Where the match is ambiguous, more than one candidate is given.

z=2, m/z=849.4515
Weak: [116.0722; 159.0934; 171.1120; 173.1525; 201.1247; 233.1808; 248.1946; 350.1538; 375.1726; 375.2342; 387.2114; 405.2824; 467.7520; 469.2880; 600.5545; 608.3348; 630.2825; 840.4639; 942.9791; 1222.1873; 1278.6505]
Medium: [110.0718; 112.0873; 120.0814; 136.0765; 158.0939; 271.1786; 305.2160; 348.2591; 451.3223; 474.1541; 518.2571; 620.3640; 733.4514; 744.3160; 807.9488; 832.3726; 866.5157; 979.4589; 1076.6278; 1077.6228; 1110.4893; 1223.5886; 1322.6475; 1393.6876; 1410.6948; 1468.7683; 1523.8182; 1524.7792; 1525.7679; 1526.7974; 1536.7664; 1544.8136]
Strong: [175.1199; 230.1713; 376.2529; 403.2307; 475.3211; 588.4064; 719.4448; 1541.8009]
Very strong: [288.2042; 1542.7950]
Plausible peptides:
1) (+304.21)-AVIMFANEDDIR (99%)
Mods: a TMTpro tag on the N-terminus
Elemental formula: C68[13C]7H121N17[15N]2O23S
Mass error: +6.2 ppm
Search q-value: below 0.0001
Source protein: Metabotropic glutamate receptor 8 (Grm8, P47743)
Protein positions: 277-288
Organism: Mus musculus
Observed mass: 1696.888 Da
Residues whose order the peaks leave open: A6-E8
Peak labels: 288.2042: y2, 175.1199: y1, 376.2529: b1, 588.4064: b3, 719.4448: b4, 475.3211: b2, 403.2307: y3, 120.0814: immonium F, 305.2160: cleaved tag, 348.2591: a1, 979.4589: y8, 1110.4893: y9, 1223.5886: y10, 866.5157: b5, 518.2571: y4, 271.1786: y2-17, 1322.6475: y11, 112.0873: immonium R-17, 1410.6948: b10, 158.0939: y1-17, 744.3160: y6-17, 1278.6505: b9-17, 630.2825: y5-17, 350.1538: internal MFA

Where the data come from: The sample comes from Mus musculus. Sample details: material: medial prefrontal cortex. Digestion of the proteins employed trypsin. Measurements were performed with Orbitrap Fusion Lumos as the instrument.